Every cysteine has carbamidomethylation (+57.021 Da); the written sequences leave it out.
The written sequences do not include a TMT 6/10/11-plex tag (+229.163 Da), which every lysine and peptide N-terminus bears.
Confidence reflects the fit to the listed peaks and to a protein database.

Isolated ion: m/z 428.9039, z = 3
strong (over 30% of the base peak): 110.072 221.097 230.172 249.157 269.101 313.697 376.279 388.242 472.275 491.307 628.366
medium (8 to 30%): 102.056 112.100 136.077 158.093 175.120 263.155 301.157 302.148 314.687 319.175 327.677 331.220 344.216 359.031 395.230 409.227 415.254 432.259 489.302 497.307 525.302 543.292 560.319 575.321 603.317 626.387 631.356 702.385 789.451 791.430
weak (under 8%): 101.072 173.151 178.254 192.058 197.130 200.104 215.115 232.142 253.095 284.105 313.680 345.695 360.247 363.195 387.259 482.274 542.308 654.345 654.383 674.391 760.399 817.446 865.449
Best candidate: TGHEAQLSGR
Probability correct: 0.99
Calculated monoisotopic mass: 1283.6785 Da
Precursor error: +8.8 ppm
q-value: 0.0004
Protein match: EamA domain-containing protein (Dhaf_2039, B8FRT8)
Position in protein: 291-300
Precursor neutral mass: 1283.690 Da
Order taken from the database: none
What each peak is: 101.072 = Q immonium; 102.056 = E immonium; 110.072 = H immonium; 158.093 = y1-NH3; 175.120 = y1; 215.115 = y2-NH3; 230.172 = intact tag; 232.142 = y2; 263.155 = b3(2+); 302.148 = y3-NH3; 319.175 = y3; 327.677 = b4(2+); 331.220 = b1; 360.247 = a2; 363.195 = b5(2+); 388.242 = b2; 432.259 = y4; 497.307 = a3; 525.302 = b3; 542.308 = y5-H2O; 543.292 = y5-NH3; 560.319 = y5; 631.356 = y6; 654.345 = b4; 760.399 = y7

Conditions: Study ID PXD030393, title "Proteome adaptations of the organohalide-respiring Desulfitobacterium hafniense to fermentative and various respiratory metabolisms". In terms of species, the sample is from Desulfitobacterium hafniense DCB-2. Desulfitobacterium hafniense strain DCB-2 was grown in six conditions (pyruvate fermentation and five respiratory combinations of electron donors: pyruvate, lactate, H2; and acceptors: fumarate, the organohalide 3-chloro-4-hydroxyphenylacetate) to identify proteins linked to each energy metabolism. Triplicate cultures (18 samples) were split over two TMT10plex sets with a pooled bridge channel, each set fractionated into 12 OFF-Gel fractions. Recorded for this sample: strain: DCB-2; material: cells; extract: OFF-Gel peptide fraction; fraction: 09. Digestion enzyme: trypsin. Instrument: Orbitrap Fusion Lumos, HCD.